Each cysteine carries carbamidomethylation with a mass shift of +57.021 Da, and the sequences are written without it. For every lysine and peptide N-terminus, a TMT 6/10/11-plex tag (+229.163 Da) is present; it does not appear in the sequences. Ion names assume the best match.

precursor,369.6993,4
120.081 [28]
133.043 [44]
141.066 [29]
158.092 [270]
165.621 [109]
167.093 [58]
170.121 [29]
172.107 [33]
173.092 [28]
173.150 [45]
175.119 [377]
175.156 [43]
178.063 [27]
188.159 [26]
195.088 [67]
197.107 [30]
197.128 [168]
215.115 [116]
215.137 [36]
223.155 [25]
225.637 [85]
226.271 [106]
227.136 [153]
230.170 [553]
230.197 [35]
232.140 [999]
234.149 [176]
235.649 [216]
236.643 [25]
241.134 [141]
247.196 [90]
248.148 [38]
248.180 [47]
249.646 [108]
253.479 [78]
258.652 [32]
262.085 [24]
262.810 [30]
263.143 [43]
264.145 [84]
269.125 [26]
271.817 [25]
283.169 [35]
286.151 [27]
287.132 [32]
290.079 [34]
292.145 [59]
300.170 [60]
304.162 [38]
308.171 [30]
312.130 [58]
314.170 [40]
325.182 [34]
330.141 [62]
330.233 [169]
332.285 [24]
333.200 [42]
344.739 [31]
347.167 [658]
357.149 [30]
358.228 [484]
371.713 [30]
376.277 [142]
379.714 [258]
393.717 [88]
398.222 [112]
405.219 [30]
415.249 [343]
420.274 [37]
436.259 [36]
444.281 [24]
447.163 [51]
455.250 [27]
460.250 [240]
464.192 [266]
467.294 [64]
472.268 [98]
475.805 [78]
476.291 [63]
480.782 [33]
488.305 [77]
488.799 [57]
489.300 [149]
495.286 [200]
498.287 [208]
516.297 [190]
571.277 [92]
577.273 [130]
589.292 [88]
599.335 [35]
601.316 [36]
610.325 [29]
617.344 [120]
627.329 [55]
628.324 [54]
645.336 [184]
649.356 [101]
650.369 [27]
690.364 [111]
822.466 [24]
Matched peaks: y(1) (175.119) | y(2) (304.162) | y(3) (464.192) | y(4) (577.273) | y(5) (690.364) | b(1) (358.228) | b(2) (495.286) | b(2) 2+ (248.148) | b(4) (649.356) | b(4) 2+ (325.182) | b(5) 2+ (393.717) | b(5) 3+ (262.810) | y(1)-NH3 (158.092) | y(2)-H2O (286.151) | y(2)-NH3 (287.132) | y(3)-NH3 (447.163) | b(7)-NH3 2+ (498.287) | a(1) (330.233) | a(2) (467.294) | internal GHL (308.171) | immonium C(cam) (133.043) | tag ion (230.170)
Proposed sequence: QHPGHLLCER (0.99)
Chemical formula: C60[13C]4H103N20[15N]O17S
Backbone bonds with an ion: 8 of 9
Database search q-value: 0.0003
Source protein: Spatacsin (SPG11, Q96JI7)
Protein positions: 291-300
Taxon: Homo sapiens
Measured neutral mass: 1474.768 Da
Stretches of unproven order: P3-G4

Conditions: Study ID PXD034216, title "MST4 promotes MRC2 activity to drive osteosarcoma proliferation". Source organism: Homo sapiens. Sample conditions: strain: SaOS-2; material: osteosarcoma cells; tmt mix: MST4 overexpression and empty vector control, three replicates each. Digested with trypsin. The measurements used Orbitrap Fusion as the mass spectrometer and HCD for fragmentation.